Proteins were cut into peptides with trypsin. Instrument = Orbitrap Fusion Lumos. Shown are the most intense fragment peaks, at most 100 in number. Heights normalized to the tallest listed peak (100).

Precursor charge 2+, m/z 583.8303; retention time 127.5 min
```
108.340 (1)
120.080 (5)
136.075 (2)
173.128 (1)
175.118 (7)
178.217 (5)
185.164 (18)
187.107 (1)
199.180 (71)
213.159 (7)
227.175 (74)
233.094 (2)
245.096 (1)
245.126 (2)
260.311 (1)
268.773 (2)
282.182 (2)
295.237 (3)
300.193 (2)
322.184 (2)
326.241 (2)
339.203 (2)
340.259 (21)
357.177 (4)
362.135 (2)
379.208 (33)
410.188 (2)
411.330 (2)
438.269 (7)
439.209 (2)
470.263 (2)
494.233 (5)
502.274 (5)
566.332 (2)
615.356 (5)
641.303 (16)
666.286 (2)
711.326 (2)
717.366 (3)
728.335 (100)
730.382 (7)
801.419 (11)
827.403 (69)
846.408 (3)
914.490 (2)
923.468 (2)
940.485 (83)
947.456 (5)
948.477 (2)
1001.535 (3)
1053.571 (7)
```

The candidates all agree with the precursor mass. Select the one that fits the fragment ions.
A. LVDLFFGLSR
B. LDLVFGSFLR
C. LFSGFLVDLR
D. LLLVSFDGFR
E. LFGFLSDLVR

LLLVSFDGFR, listed as D. Matching the b and y ions to the spectrum gives 3 for A, 2 for B, 2 for C, 11 for D and 2 for E.

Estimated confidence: near certain
Peak labels: 120.08 imm F, 175.12 y1, 185.16 int(LV-CO), 187.11 int(VS), 199.18 a2, 213.16 int(LV), 227.18 b2, 282.18 int(LVS-H2O), 300.19 int(LVS), 322.18 y2, 326.24 int(LLV), 340.26 b3, 379.21 y3, 494.23 y4, 641.30 y5, 728.34 y6, 827.40 y7, 923.47 y8-NH3, 940.49 y8, 1053.57 y9